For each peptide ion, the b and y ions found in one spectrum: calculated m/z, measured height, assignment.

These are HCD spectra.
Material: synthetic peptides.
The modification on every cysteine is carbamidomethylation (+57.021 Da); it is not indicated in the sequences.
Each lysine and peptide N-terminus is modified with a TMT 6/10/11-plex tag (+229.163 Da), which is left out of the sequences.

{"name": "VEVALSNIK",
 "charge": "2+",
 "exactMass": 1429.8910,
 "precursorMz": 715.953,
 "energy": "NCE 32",
 "masses": [329.239, 376.276, 458.281, 489.360, 557.350, 603.403, 628.387, 690.435, 741.471, 803.519, 828.503, 874.556, 942.546, 973.624, 1055.630, 1102.667],
 "heights": [66.7, 77.8, 100.0, 22.2, 66.7, 33.3, 77.8, 77.8, 55.6, 44.4, 22.2, 77.8, 33.3, 44.4, 33.3, 66.7],
 "label": ["b1", "y1", "b2", "y2", "b3", "y3", "b4", "y4", "b5", "y5", "b6", "y6", "b7", "y7", "b8", "y8"]}

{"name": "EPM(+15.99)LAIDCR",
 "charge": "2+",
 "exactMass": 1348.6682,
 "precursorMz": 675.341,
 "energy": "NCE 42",
 "masses": [175.119, 335.150, 359.213, 450.177, 456.266, 563.261, 603.301, 634.298, 747.382],
 "heights": [11.0, 100.0, 37.0, 2.0, 3.0, 1.0, 2.0, 2.0, 3.0],
 "label": ["y1", "y2", "b1", "y3", "b2", "y4", "b3", "y5", "y6"]}

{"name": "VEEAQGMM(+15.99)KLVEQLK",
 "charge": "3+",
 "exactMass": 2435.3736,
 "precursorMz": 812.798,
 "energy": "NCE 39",
 "masses": [329.239, 376.276, 458.281, 489.360, 587.324, 617.418, 658.361, 739.891, 746.461, 786.419, 796.433, 843.441, 845.529, 845.967, 958.613, 974.481],
 "heights": [52.9, 100.0, 52.9, 41.2, 47.1, 47.1, 29.4, 11.8, 52.9, 35.3, 17.7, 23.5, 41.2, 5.9, 17.7, 17.7],
 "label": ["b1", "y1", "b2", "y2", "b3", "y3", "b4", "b9 2+", "y4", "b5", "b10 2+", "b6", "y5", "b11 2+", "y6", "b7"]}

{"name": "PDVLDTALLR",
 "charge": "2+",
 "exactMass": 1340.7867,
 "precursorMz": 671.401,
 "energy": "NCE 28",
 "masses": [175.119, 288.203, 401.287, 442.250, 472.324, 541.318, 573.372, 654.402, 688.399, 769.429, 801.483, 870.477, 900.551, 941.514, 1015.578, 1054.598, 1167.682],
 "heights": [50.0, 4.0, 2.0, 79.0, 2.0, 11.0, 100.0, 6.0, 4.0, 52.0, 4.0, 2.0, 21.0, 7.0, 1.0, 8.0, 5.0],
 "label": ["y1", "y2", "y3", "b2", "y4", "b3", "y5", "b4", "y6", "b5", "y7", "b6", "y8", "b7", "y9", "b8", "b9"]}

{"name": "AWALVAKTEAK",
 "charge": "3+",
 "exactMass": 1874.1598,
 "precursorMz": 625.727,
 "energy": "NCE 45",
 "masses": [301.207, 376.276, 447.313, 487.287, 517.834, 553.353, 558.324, 576.355, 599.889, 602.887, 650.413, 671.408, 677.403, 694.948, 714.934, 770.476, 787.987, 841.513, 1034.661, 1105.698, 1204.767, 1317.851, 1388.888],
 "heights": [100.0, 32.0, 39.0, 66.0, 4.0, 8.0, 99.0, 20.0, 5.0, 6.0, 3.0, 74.0, 38.0, 5.0, 5.0, 39.0, 3.0, 17.0, 5.0, 10.0, 5.0, 3.0, 1.0],
 "label": ["b1", "y1", "y2", "b2", "y5 2+", "y6 2+", "b3", "y3", "b7 2+", "y7 2+", "b8 2+", "b4", "y4", "y9 2+", "b9 2+", "b5", "y10 2+", "b6", "y5", "y6", "y7", "y8", "y9"]}

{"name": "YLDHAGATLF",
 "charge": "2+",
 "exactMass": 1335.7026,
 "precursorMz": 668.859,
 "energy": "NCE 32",
 "masses": [166.086, 279.170, 393.234, 415.224, 443.735, 479.253, 506.318, 529.777, 586.319, 621.345, 758.403, 829.441, 886.462, 957.499, 1058.547],
 "heights": [3.9, 5.9, 2.0, 37.3, 100.0, 80.4, 3.9, 47.1, 13.7, 52.9, 33.3, 15.7, 11.8, 11.8, 3.9],
 "label": ["y1", "y2", "b1", "b5 2+", "b6 2+", "b7 2+", "b2", "b8 2+", "b9 2+", "b3", "b4", "b5", "b6", "b7", "b8"]}

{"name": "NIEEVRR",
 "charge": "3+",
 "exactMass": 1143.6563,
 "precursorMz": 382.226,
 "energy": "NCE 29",
 "masses": [175.119, 215.648, 280.169, 331.220, 344.213, 430.288, 457.297, 485.780, 559.331, 586.340, 715.382],
 "heights": [28.0, 100.0, 24.0, 2.0, 31.0, 2.0, 36.0, 9.0, 2.0, 23.0, 31.0],
 "label": ["y1", "y3 2+", "y4 2+", "y2", "b1", "y3", "b2", "b6 2+", "y4", "b3", "b4"]}

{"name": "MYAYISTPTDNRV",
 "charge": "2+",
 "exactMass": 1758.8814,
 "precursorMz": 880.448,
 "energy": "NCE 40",
 "masses": [274.187, 361.211, 388.230, 524.274, 595.311, 701.358, 758.374, 802.405, 889.437, 958.491, 1002.521, 1165.585, 1236.622, 1399.685],
 "heights": [4.0, 70.0, 100.0, 51.0, 76.0, 13.0, 64.0, 4.0, 12.0, 16.0, 5.0, 7.0, 5.0, 8.0],
 "label": ["y2", "b1", "y3", "b2", "b3", "y6", "b4", "y7", "y8", "b6", "y9", "y10", "y11", "y12"]}

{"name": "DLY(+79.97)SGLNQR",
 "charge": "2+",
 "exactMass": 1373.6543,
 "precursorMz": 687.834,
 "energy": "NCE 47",
 "masses": [175.119, 303.178, 345.197, 417.220, 458.281, 530.305, 587.326, 674.358, 701.311, 788.343, 845.364, 958.448, 1030.472],
 "heights": [67.0, 19.0, 100.0, 9.0, 37.0, 3.0, 5.0, 5.0, 10.0, 5.0, 12.0, 1.0, 3.0],
 "label": ["y1", "y2", "b1", "y3", "b2", "y4", "y5", "y6", "b3", "b4", "b5", "b6", "y8"]}

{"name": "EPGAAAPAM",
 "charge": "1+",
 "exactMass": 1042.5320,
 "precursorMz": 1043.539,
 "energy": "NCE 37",
 "masses": [221.095, 318.148, 359.213, 389.185, 456.266, 513.287, 584.324, 655.361, 685.334, 726.398, 823.451, 894.488],
 "heights": [4.0, 17.0, 100.0, 3.0, 8.0, 25.0, 71.0, 80.0, 3.0, 25.0, 2.0, 2.0],
 "label": ["y2", "y3", "b1", "y4", "b2", "b3", "b4", "b5", "y8", "b6", "b7", "b8"]}